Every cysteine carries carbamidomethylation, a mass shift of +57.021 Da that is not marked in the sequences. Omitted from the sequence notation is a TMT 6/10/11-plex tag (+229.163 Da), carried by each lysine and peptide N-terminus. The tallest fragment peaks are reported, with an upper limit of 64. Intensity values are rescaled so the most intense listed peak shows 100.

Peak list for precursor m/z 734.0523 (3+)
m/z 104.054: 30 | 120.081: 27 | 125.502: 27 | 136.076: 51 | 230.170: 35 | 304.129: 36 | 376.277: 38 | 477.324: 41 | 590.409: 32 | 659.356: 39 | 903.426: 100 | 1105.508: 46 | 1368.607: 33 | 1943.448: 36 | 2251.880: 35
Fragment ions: 376.277 y1 +K | 477.324 y2 +T | 590.409 y3 +L | 659.356 b4 | 903.426 b6 +ED | 1105.508 b8 +MA | 104.054 immonium M | 136.076 immonium Y | 230.170 cleaved tag
Candidate sequences:
- TNDVEDMAYSAALLTK	90%
Molecular formula: C90[13C]8H160N20[15N]2O32S | Monoisotopic mass: 2199.1499 Da | Precursor mass error: -6.7 ppm | Explained intensity: 68% | Cleavages seen: 6 of 15 | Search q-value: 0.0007 | Protein match: Apolipoprotein Bb, tandem duplicate 1 isoform X1 (apobb.1, A0A8M2B7H0) | Precursor neutral mass: 2199.135 Da | Stretches of unproven order: T1-V4, E5-D6, M7-A8, Y9-L13

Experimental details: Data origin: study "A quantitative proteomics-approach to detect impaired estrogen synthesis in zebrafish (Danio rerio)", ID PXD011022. Taxon: Danio rerio. Proteins were proteolysed with trypsin. Acquisition was done on Q Exactive.